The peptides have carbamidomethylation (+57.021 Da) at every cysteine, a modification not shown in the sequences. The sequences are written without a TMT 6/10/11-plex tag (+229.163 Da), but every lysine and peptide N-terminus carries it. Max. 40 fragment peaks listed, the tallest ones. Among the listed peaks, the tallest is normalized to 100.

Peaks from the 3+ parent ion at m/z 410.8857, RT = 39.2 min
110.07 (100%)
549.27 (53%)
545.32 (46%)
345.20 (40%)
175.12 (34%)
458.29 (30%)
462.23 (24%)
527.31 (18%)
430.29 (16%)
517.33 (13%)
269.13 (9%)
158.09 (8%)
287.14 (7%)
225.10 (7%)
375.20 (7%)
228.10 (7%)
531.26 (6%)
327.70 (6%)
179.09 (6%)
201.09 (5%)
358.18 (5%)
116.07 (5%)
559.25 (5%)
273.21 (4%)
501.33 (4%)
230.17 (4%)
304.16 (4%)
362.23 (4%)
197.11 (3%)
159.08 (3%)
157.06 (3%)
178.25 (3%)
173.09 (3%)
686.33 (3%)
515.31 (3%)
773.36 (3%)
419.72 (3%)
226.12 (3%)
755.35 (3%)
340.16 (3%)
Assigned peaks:
y1 +R	175.12
y2 +E	304.16
y3 +A	375.20
y4 +S	462.23
y5 +S	549.27
y6 +H	686.33
y7 +S	773.36
b1 +D	345.20
b2 +I	458.29
b3 +S	545.32
y1-NH3	158.09
y2-NH3	287.14
y3-NH3	358.18
y5-H2O	531.26
y7-H2O	755.35
b3-H2O	527.31
b6-H2O++	419.72
a2	430.29
a3	517.33
internal-SA	159.08
internal-AE-CO	173.09
internal-SH-CO	197.11
internal-AE	201.09
internal-SH	225.10
Imm-H	110.07
cleaved tag	230.17
ID: DISHSSAER
Confidence: 99%
Lower-ranked matches: none
Modifications: only the fixed ones | Formula: C47[13C]4H84N15[15N]O19 | Precursor mass error: +12.1 ppm | Intensity explained: 88%

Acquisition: This sample is of Desulfitobacterium hafniense DCB-2 origin. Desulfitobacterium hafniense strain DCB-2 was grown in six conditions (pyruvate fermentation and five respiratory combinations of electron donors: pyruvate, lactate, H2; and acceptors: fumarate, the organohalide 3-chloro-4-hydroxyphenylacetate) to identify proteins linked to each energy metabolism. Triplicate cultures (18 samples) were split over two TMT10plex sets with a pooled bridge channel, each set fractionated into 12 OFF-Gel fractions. Conditions of this sample: strain: DCB-2; material: cells; extract: OFF-Gel peptide fraction; fraction: 05. The sample was digested using trypsin. These are HCD spectra acquired on Orbitrap Fusion Lumos.